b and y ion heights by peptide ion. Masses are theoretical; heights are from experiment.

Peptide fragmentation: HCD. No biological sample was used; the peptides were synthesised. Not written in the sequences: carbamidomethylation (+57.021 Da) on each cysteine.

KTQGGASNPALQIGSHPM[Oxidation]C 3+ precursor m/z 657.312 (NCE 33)
179.0485/73(y1) 230.1499/2(b2)
326.0839/5(y2) 358.2085/2(b3)
372.6854/14(b8^2) 409.1702/3(y7^2)
421.2118/25(b9^2) 423.1367/57(y3)
456.7303/17(b10^2) 472.2514/3(b5)
513.2723/7(b11^2) 543.2885/6(b6)
560.1956/5(y4) 613.7864/3(y11^2)
630.3206/6(b7) 633.8437/2(b13^2)
647.2276/6(y5) 704.2491/45(y6)
744.3635/100(b8) 817.3331/29(y7)
822.9263/1(b17^2) 912.4534/29(b10)
921.4171/4(y18^2) 945.3917/9(y8)
1025.5375/10(b11) 1058.4757/13(y9)
1153.5961/4(b12)

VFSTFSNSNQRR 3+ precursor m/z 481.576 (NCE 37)
175.1190/51(y1) 230.1430/2(y3^2)
247.1441/11(b2) 330.6805/3(y5^2)
331.2201/1(y2) 334.1761/4(b3)
387.7019/13(y6^2) 431.2179/12(y7^2)
504.7521/25(y8^2) 555.2759/24(y9^2)
598.7920/100(y10^2) 660.3536/3(y5)
672.3262/40(y11^2) 774.3965/6(y6)
861.4285/3(y7) 1008.4969/2(y8)

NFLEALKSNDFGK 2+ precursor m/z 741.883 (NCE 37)
147.1128/28(y1) 204.1343/52(y2)
262.1186/100(b2) 351.2027/49(y3)
375.2027/62(b3) 398.2034/5(y7^2)
466.2296/13(y4) 490.2640/4(y9^2)
504.2453/15(b4) 575.2824/6(b5)
580.2725/20(y5) 611.3273/11(y11^2)
667.3046/78(y6) 795.3995/45(y7)
908.4836/30(y8) 979.5208/43(y9)
1108.5634/39(y10) 1221.6473/15(y11)

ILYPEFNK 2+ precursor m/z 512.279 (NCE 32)
147.1128/4(y1) 227.1754/77(b2)
261.1557/17(y2) 317.6634/22(y5^2)
399.1951/12(y6^2) 408.2242/32(y3)
537.2667/11(y4) 634.3195/100(y5)
797.3828/60(y6) 910.4669/10(y7)

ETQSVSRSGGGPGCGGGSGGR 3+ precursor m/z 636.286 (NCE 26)
231.0975/3(b2) 289.1619/2(y3)
354.1481/7(y8^2) 359.1561/2(b3)
376.1939/2(y4) 431.1852/37(y10^2)
433.2154/4(y5) 446.1881/2(b4)
459.6960/13(y11^2) 488.2067/3(y12^2)
490.2368/10(y6) 516.7174/2(y13^2)
547.2583/36(y7) 560.2335/3(y14^2)
638.2840/11(y15^2) 680.7991/1(b14^2)
681.8000/100(y16^2) 707.2889/11(y8)
731.3342/31(y17^2) 764.3104/12(y9)
766.3314/2(b17^2) 774.8502/83(y18^2)
838.8795/38(y19^2) 861.3632/6(y10)
889.4034/2(y20^2) 932.4432/1(b9)
975.4061/1(y12) 989.4647/2(b10)
1046.4861/7(b11) 1119.4596/2(y14)
1200.5603/1(b13)

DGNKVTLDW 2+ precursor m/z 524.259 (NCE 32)
173.0557/6(b2) 205.0972/100(y1)
287.0986/9(b3) 320.1241/71(y2)
415.1936/24(b4) 514.2620/47(b5)
615.3097/26(b6) 728.3937/23(b7)
761.4192/6(y6) 843.4207/49(b8)
875.4622/4(y7)